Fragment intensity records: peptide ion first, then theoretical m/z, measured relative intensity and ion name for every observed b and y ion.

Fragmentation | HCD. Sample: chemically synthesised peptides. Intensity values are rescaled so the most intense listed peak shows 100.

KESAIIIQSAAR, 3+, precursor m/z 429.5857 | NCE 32
159.100	1	y3²⁺
175.119	19	y1
202.616	1	y4²⁺
246.156	9	y2
258.145	14	b2
266.646	2	y5²⁺
317.193	16	y3
321.695	1	b6²⁺
323.188	2	y6²⁺
345.177	3	b3
404.225	80	y4
416.214	12	b4
442.266	1	b8²⁺
529.298	68	b5
532.284	100	y5
642.382	65	b6
645.368	35	y6
755.466	6	b7
758.452	4	y7

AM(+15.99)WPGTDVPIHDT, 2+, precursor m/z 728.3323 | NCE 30
120.066	8	y1
219.080	100	b2
235.092	1	y2
372.151	25	y3
405.159	23	b3
485.235	2	y4
526.256	15	y10²⁺
582.288	62	y5
619.296	23	y11²⁺
660.281	1	b6
681.357	13	y6
796.384	4	y7
874.376	2	b8
897.431	4	y8
954.453	9	y9
1051.505	66	y10
1237.585	12	y11

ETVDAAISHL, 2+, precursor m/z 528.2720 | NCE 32
132.102	6	y1
231.098	24	b2
269.161	75	y2
356.193	92	y3
445.193	2	b4
469.277	41	y4
540.314	60	y5
587.267	1	b6
611.351	58	y6
726.378	100	y7
825.446	41	y8
926.494	4	y9

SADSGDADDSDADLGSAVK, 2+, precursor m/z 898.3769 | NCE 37
147.113	39	y1
159.076	100	b2
246.181	32	y2
274.103	84	b3
317.218	23	y3
361.135	15	b4
404.250	31	y4
418.157	9	b5
461.272	69	y5
533.184	12	b6
574.356	52	y6
689.383	28	y7
760.420	28	y8
875.447	25	y9
962.479	33	y10
1077.506	19	y11
1192.533	19	y12
1263.570	20	y13

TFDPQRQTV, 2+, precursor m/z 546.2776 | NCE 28
118.086	2	y1
219.134	4	y2
249.123	27	b2
364.150	28	b3
364.706	28	y6²⁺
422.220	6	y7²⁺
437.214	4	b7²⁺
487.738	7	b8²⁺
503.294	4	y4
631.352	3	y5
728.405	100	y6
745.363	4	b6
843.432	64	y7
873.421	6	b7
974.469	3	b8
990.500	3	y8

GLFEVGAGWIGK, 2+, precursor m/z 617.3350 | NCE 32
147.113	5	y1
171.113	15	b2
204.134	32	y2
317.218	32	y3
318.181	29	b3
344.692	1	y7²⁺
394.227	2	y8²⁺
447.224	18	b4
503.298	9	y4
532.282	1	y10²⁺
546.292	2	b5
560.319	21	y5
603.314	1	b6
631.356	13	y6
674.351	1	b7
688.378	100	y7
731.372	1	b8
787.446	68	y8
916.489	30	y9
1030.536	1	b10
1063.557	14	y10

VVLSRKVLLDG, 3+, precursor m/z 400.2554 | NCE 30
191.066	41	y2
199.144	32	b2
304.150	13	y3
312.228	1	b3
400.753	1	y7²⁺
417.234	2	y4
444.269	8	y8²⁺
448.308	1	b8²⁺
500.811	100	y9²⁺
550.345	72	y10²⁺
562.364	1	b10²⁺
644.398	1	y6
683.456	13	b6
800.499	1	y7
887.531	11	y8
895.609	2	b8
1000.615	2	y9